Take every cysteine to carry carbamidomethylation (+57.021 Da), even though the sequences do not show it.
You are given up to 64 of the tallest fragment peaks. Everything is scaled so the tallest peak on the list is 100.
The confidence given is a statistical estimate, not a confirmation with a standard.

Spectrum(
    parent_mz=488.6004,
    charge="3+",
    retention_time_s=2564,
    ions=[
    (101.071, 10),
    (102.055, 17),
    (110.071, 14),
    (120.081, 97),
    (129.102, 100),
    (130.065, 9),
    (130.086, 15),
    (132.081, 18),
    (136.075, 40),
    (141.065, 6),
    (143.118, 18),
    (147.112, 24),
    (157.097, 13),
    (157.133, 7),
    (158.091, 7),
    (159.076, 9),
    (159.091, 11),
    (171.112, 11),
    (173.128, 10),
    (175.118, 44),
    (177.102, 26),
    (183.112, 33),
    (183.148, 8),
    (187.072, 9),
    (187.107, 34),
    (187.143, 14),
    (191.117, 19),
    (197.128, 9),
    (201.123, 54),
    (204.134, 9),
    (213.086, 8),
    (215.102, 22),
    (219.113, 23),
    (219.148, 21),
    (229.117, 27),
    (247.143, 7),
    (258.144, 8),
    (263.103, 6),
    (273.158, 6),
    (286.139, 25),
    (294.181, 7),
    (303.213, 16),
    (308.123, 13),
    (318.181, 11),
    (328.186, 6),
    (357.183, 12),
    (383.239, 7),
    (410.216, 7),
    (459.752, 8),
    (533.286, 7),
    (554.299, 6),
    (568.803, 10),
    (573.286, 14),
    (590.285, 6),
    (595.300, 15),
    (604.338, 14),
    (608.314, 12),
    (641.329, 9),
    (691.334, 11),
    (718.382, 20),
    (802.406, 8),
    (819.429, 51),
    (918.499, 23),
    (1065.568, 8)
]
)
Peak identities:
- immonium F, 120.081
- y1-H2O, 129.102
- y1-NH3, 130.086
- y1, 147.112
- a2, 201.123
- b2, 229.117
- int DVA, 286.139
- y2, 303.213
- int VAF, 318.181
- b3, 328.186
- y7²⁺, 410.216
- y8²⁺, 459.752
- y9²⁺, 533.286
- y10²⁺, 568.803
- y5, 604.338
- y6, 718.382
- y7-NH3, 802.406
- y7, 819.429
- y8, 918.499
- y9, 1065.568
Peptide matches:
* LDVAFVTNSVDRK (0.99)
Monoisotopic mass: 1462.7780 Da; Mass error: +0.9 ppm; Intensity explained: 46%; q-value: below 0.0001; Organism: Phaeodactylum tricornutum; Measured neutral mass: 1462.779 Da; Residues the ladder does not order: L1-D2, S9-D11

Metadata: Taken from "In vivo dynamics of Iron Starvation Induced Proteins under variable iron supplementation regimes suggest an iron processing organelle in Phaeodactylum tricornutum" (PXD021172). The analysed material came from Phaeodactylum tricornutum. Experimental condition: material: cells. For digestion, trypsin was used. Spectra from Q Exactive Plus.